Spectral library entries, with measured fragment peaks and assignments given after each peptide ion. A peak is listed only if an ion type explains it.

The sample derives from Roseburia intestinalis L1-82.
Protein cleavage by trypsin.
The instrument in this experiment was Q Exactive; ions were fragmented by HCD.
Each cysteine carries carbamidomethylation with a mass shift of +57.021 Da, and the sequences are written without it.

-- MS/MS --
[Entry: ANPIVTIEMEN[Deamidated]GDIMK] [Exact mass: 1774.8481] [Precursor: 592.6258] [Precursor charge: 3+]
m/e|RA|annotation
129.102|29.99|y1-H2O
130.086|22.90|y1-NH3
147.113|34.73|y1
169.061|32.23|b2-NH3
186.087|55.03|b2
278.153|54.27|y2
283.140|25.09|b3
288.082|35.40|internal N[Deamidated]GD
310.212|41.83|internal PIV
391.237|24.45|y3
396.224|24.11|b4
411.260|21.72|internal PIVT
563.286|41.89|y5
578.330|15.19|b6-H2O
653.387|16.54|internal PIVTIE
678.312|100.00|y6
789.345|34.61|y7-H2O
807.355|50.10|y7
938.398|34.34|y8
1067.435|18.74|y9
Match confidence: confident, 99%

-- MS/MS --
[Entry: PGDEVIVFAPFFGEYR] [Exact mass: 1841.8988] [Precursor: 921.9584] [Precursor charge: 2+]
m/e|RA|annotation
136.076|53.17|imm(Y)
155.081|15.81|b2
169.097|13.33|internal AP
175.119|48.56|y1
201.123|19.32|internal EV-CO
213.160|12.95|internal VI
229.118|25.71|internal EV
270.108|88.77|b3
338.182|20.83|y2
344.144|13.64|internal DEV
371.155|24.55|a4
381.141|21.08|b4-H2O
399.151|100.00|b4
470.225|44.38|a5
480.209|18.10|b5-H2O
498.219|94.14|b5
583.309|13.71|a6
611.303|31.40|b6
915.435|61.08|y7
986.472|48.24|y8
1133.542|95.70|y9
1232.609|81.84|y10
1345.695|66.70|y11
1444.764|12.79|y12
Match confidence: confident, 99%